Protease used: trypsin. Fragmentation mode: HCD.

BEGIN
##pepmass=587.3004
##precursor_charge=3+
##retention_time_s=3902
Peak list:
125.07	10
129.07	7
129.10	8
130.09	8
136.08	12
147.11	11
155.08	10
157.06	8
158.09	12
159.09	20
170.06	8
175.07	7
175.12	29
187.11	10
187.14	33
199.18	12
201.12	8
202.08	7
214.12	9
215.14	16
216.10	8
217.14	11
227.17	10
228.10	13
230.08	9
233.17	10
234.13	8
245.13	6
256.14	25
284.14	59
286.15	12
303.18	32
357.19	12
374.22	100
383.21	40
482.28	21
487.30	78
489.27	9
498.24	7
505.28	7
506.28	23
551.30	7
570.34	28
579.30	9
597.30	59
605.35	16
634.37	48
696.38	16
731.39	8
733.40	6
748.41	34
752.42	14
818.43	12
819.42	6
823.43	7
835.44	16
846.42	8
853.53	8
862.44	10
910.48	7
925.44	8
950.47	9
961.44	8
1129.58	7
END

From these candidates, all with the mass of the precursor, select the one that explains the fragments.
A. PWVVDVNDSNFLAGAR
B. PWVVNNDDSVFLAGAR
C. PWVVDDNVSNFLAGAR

A fits best.

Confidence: 99%
Peak identities: internal AG 129.07; y1-NH3 158.09; imm W 159.09; y1 175.12; internal SN 202.08; internal VN 214.12; internal ND 230.08; a2 256.14; b2 284.14; y3-NH3 286.15; y3 303.18; y4-NH3 357.19; y4 374.22; b3 383.21; b4 482.28; y5 487.30; b5-H2O 579.30; b5 597.30; y6 634.37; b6 696.38; y7-NH3 731.39; y7 748.41; y8 835.44; b8 925.44; y9 950.47